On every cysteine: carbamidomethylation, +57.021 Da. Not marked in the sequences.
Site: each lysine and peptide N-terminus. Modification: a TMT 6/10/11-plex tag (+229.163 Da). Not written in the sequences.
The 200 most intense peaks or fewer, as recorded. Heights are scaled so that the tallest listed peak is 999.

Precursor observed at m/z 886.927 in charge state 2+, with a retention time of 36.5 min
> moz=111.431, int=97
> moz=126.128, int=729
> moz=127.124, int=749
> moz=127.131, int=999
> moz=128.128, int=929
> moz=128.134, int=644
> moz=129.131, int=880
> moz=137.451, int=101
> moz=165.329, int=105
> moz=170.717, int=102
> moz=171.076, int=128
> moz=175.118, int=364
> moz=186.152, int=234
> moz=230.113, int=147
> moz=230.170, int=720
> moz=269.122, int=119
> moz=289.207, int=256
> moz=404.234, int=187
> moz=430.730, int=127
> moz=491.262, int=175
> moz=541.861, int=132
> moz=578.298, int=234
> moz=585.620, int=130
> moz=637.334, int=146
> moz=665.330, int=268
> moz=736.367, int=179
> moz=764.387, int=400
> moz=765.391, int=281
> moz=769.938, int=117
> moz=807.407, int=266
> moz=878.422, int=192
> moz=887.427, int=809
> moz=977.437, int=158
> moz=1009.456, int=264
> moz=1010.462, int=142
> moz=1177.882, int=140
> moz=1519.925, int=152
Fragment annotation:
- 127.131: reporter ion
- 128.128: reporter ion
- 129.131: reporter ion
- 127.124: reporter ion
- 126.128: reporter ion
- 230.170: tag ion
- 128.134: reporter ion
- 764.387: y7
- 175.118: y1
- 765.391: y7+i
- 665.330: b5
- 807.407: b7
- 1009.456: b9
- 289.207: a1
- 578.298: b4
- 878.422: prec-17^2
- 404.234: b2
- 736.367: b6
- 491.262: b3
- 230.113: int TQ
- 637.334: a5
- 1010.462: b9+i
Best match: SSSSSAASDTATSTQR
Confidence: 0.99
PTMs: only the fixed ones; Calculated mass: 1771.8387 Da; Share of listed intensity explained: 78%; Bond coverage: 8 of 15; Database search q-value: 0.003; Organism: Homo sapiens; Observed mass: 1771.839 Da; Stretches of unproven order: S1-S2, S8-D9, T10-Q15

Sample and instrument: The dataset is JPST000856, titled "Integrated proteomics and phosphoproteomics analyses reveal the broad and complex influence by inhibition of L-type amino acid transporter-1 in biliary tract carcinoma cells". Organism of origin: Homo sapiens. The enzyme used for digestion was trypsin. Instrument used: Q Exactive.